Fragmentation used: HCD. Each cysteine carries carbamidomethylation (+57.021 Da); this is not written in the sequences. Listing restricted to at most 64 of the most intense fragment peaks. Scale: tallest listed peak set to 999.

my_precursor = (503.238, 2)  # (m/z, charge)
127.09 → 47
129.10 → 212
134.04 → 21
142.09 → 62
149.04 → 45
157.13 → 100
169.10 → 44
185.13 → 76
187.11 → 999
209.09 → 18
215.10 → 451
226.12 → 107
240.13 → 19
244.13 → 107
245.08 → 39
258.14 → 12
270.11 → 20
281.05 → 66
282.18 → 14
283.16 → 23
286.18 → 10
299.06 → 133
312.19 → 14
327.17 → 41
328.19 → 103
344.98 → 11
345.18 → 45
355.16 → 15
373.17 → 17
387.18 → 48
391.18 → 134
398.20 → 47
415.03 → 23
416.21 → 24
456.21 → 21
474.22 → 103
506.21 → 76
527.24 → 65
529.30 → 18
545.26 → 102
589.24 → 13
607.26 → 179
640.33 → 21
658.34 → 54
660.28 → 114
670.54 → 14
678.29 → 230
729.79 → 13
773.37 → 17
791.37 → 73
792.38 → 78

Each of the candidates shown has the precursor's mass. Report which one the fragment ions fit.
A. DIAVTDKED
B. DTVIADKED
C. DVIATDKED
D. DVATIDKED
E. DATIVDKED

DVIATDKED (C).

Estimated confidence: 99%
Fragment annotation: 134.04 [y1]; 157.13 [internal-IA-CO]; 185.13 [internal-IA]; 187.11 [a2]; 215.10 [b2]; 244.13 [internal-DK]; 245.08 [y2-H2O]; 286.18 [internal-IAT]; 327.17 [internal-TDK-H2O]; 328.19 [b3]; 345.18 [internal-TDK]; 373.17 [y3-H2O]; 387.18 [y7-H2O^2]; 391.18 [y3]; 416.21 [internal-ATDK]; 474.22 [internal-TDKE]; 506.21 [y4]; 589.24 [y5-H2O]; 607.26 [y5]; 660.28 [y6-H2O]; 678.29 [y6]; 791.37 [y7]